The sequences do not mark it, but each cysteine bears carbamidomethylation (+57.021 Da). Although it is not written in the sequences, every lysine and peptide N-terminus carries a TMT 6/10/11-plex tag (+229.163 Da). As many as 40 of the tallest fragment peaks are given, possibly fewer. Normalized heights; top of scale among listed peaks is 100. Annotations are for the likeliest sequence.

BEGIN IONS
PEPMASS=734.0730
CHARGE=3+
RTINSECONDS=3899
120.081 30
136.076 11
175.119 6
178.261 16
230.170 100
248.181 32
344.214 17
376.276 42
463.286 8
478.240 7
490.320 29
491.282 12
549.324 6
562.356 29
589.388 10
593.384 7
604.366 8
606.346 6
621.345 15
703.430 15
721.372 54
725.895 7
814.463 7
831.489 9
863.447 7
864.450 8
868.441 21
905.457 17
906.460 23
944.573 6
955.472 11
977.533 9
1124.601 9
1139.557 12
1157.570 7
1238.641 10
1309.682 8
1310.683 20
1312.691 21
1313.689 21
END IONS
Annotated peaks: 376.276 y1+ +K, 490.320 y2+ +N, 589.388 y3+ +V, 703.430 y4+ +N, 831.489 y5+ +Q, 944.573 y6+ +I, 549.324 b3+ +FTA, 606.346 b4+ +G, 721.372 b5+ +D, 868.441 b6+ +F, 955.472 b7+ +S, 1157.570 b9+ +TT, 814.463 y5-NH3+, 1139.557 b9-H2O+, 120.081 F immonium, 230.170 tag ion
Sequence: FTAGDFSTTVIQNVNK (0.99)
Formula: C93[13C]8H160N22[15N]2O30 | Calculated monoisotopic mass: 2199.1941 Da | Explained intensity: 53% | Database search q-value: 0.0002 | Neutral mass: 2199.197 Da | Order not fixed by the main ion series: F1-A3

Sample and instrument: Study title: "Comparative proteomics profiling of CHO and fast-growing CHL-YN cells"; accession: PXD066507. The sample analysed here came from Cricetulus griseus. The study compares the proteomes of antibody-producing Chinese hamster lung (CHL-YN) cells, antibody-producing CHO-K1 cells and Chinese hamster lung tissue. The aim is to find which features of the fast-growing CHL-YN host come from the tissue and which are unique to the cell line. Biological triplicates of each group were TMT10plex-labelled, pooled and fractionated into 24 fractions, so each run holds all groups. The sample: tmt channels: CHO-K1-IgG cells, CHL-YN-IgG cells, lung tissue (triplicates); fraction: 12. Digest: trypsin. Acquired on Orbitrap Fusion Lumos with HCD.